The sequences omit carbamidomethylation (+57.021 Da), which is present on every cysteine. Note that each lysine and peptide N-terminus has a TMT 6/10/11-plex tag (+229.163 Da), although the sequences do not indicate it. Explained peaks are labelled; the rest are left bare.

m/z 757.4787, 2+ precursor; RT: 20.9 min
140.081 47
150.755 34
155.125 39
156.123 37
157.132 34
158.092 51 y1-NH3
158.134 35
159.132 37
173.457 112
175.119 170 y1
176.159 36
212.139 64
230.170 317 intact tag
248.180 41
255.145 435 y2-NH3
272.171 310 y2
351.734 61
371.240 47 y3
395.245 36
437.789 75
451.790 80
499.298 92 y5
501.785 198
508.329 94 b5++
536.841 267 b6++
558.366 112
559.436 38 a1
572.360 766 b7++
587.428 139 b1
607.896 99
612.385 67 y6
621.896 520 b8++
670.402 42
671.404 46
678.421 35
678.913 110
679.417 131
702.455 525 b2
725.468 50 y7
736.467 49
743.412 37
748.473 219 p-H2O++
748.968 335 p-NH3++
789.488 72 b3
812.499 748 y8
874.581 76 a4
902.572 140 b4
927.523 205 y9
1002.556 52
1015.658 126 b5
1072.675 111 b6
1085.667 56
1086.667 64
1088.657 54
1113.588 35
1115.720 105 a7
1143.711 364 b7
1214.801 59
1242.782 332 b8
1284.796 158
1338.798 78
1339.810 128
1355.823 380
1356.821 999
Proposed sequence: KDSIIGAVPR (very high)
Precursor error: +2.3 ppm
Explained intensity: 65%
Stretches of unproven order: none

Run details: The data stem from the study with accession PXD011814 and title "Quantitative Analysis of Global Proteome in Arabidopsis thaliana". This one is from Arabidopsis thaliana. Sample details: material: seedling. Cleavage enzyme: trypsin. Instrument = Q Exactive; fragmentation = HCD.